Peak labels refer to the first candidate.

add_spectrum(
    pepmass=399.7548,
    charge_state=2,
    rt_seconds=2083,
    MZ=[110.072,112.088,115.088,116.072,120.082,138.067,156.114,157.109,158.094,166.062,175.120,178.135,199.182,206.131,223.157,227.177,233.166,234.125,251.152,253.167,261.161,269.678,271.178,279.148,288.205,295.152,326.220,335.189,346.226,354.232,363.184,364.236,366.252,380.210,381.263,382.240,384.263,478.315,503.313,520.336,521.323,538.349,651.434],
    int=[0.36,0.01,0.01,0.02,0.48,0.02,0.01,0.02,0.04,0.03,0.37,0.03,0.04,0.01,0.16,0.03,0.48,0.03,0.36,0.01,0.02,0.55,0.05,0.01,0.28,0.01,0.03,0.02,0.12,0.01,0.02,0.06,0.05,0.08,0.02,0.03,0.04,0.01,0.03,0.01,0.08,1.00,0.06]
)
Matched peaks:
y(1)	175.120
y(2)	288.205
y(4)	538.349
y(4)^2	269.678
y(5)	651.434
y(5)^2	326.220
b(2)	261.161
y(1)-H2O	157.109
y(1)-NH3	158.094
y(2)-NH3	271.178
y(3)-NH3	384.263
y(4)-H2O	520.336
y(4)-NH3	521.323
b(3)-H2O	380.210
a(2)	233.166
internal-LL-CO	199.182
internal-IH-CO	223.157
internal-LL	227.177
internal-IH	251.152
internal-IHL	364.236
imm H	110.072
imm R-NH3	112.088
imm F	120.082
Leading candidate: FIHLLR
Assignment confidence: fairly confident, 85%
Other possibilities: none in contention
Mods: none; Formula: C39H63N11O7; Precursor mass error: +4.8 ppm; Share of listed intensity explained: 90%; Precursor neutral mass: 797.495 Da; Residues whose order the peaks leave open: H3-L4

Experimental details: Taxonomy: Homo sapiens. Protease for the digest: trypsin. Fragmentation type: HCD.